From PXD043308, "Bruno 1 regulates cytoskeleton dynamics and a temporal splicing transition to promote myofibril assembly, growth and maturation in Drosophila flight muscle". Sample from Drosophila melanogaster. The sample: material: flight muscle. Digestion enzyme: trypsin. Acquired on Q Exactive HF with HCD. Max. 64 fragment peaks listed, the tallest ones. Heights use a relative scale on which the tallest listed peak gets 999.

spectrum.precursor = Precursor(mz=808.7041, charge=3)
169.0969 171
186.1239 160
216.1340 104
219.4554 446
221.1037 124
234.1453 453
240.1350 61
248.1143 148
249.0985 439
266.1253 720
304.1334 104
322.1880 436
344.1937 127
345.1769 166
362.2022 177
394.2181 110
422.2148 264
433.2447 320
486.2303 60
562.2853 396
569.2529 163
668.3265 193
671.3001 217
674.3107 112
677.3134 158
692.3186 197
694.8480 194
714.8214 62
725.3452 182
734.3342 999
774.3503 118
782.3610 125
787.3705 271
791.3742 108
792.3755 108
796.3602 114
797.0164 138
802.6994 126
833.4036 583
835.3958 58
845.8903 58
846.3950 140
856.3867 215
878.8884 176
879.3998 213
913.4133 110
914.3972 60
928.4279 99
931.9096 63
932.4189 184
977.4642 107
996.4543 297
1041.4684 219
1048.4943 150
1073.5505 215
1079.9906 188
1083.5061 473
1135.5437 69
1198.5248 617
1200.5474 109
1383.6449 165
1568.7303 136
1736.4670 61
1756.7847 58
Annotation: 234.1453: y2, 362.2022: y3, 433.2447: y4, 562.2853: y5, 677.3134: y6, 734.3342: y7, 833.4036: y8, 996.4543: y9, 1079.9906: y20^2, 266.1253: b2, 422.2148: b4, 714.8214: b13^2, 796.3602: b14^2, 845.8903: b15^2, 931.9096: b17^2, 216.1340: y2-18, 344.1937: y3-18, 345.1769: y3-17, 248.1143: b2-18, 249.0985: b2-17, 692.3186: b7-17, 879.3998: b9-18, 1135.5437: b11-18, 394.2181: a4, 802.6994: p-18^3
Rank 1: HQGVMVGMGQKDC[+57.0215]YVGDEAQSK, 0.90
Theoretical neutral mass: 2423.0668 Da
Backbone bonds with an ion: 10 of 21
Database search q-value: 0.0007
Taxon: Drosophila melanogaster
Observed mass: 2423.090 Da